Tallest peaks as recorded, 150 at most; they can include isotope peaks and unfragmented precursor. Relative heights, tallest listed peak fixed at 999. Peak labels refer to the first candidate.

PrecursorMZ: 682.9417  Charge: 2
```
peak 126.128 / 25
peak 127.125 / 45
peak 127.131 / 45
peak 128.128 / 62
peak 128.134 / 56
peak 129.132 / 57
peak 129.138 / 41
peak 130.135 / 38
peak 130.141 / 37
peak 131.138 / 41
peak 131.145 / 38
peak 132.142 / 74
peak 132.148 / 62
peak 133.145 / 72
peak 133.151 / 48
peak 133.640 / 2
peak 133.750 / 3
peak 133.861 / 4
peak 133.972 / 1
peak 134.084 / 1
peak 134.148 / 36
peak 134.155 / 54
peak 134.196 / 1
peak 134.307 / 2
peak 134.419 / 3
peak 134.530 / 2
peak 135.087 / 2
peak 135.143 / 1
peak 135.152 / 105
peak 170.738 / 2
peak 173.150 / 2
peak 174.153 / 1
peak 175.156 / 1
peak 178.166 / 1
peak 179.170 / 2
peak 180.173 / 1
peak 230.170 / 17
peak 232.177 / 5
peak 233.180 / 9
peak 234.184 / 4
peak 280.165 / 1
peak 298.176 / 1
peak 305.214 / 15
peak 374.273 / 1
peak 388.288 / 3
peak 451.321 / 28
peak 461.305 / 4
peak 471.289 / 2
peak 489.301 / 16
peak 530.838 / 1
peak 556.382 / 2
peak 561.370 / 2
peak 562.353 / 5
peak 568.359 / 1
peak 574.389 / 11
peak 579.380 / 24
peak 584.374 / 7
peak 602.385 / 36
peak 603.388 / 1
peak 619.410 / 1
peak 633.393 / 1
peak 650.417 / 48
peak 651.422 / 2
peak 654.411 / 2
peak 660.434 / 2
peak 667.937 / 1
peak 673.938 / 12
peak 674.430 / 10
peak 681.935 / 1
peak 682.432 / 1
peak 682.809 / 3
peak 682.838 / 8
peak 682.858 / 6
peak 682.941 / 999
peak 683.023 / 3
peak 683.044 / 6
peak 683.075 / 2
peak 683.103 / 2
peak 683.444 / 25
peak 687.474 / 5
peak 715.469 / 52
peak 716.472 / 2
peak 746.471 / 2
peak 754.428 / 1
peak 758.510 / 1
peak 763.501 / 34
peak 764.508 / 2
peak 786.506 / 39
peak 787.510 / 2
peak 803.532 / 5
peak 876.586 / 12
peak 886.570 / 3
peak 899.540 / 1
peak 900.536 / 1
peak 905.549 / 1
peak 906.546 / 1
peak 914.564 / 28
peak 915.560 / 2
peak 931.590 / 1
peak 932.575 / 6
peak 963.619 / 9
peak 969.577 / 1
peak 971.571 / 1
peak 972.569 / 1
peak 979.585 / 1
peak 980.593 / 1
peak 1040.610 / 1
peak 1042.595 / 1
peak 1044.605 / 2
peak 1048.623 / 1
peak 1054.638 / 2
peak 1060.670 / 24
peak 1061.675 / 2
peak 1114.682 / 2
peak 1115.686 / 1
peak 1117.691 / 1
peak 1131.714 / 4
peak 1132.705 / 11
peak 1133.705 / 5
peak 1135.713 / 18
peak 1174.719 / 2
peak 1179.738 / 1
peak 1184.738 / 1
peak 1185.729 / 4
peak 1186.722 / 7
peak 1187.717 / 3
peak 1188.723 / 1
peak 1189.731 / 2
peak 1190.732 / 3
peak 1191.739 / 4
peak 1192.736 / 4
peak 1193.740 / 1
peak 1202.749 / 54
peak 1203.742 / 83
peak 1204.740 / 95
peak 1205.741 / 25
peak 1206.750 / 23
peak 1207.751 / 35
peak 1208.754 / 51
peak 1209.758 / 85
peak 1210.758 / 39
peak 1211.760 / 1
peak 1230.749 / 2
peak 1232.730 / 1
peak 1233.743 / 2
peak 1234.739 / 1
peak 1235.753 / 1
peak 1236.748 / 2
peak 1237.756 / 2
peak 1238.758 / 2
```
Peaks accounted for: 451.32 y1, 579.38 y2, 650.42 y3, 763.50 y4, 876.59 y5, 963.62 y6, 489.30 b2, 602.39 b3, 715.47 b4, 786.51 b5, 914.56 b6, 561.37 y2-H2O, 562.35 y2-NH3, 633.39 y3-NH3, 746.47 y4-NH3, 471.29 b2-H2O, 584.37 b3-H2O, 374.27 a1, 461.31 a2, 574.39 a3, 687.47 a4, 758.51 a5, 886.57 a6, 673.94 parent-H2O++, 674.43 parent-NH3++, 682.94 parent++, 305.21 whole tag, 126.13 reporter, 127.13 reporter, 127.13 reporter, 128.13 reporter, 128.13 reporter, 129.13 reporter, 129.14 reporter, 130.14 reporter, 130.14 reporter, 131.14 reporter, 131.15 reporter, 132.14 reporter, 132.15 reporter, 133.15 reporter, 133.15 reporter, 134.15 reporter, 134.16 reporter, 135.14 reporter, 135.15 reporter, 603.39 b3 isotope, 651.42 y3 isotope, 716.47 b4 isotope, 764.51 y4 isotope, 787.51 b5 isotope, 915.56 b6 isotope
Peptide matches:
1. [TMTpro]-PSLLAQK[TMTpro]	99%
Molecular formula: C50[13C]14H111N11[15N]4O16 | Calculated monoisotopic mass: 1363.8684 Da | Precursor error: +0.3 ppm | Explained intensity: 75% | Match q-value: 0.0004 | Neutral mass: 1363.869 Da | Order not fixed by the main ion series: none

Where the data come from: Taxon: Mus musculus. Sample details: extract: streptavidin-enriched biotinylated proteins; fraction: fraction 10. The digesting enzyme was trypsin. The spectra were recorded with HCD fragmentation.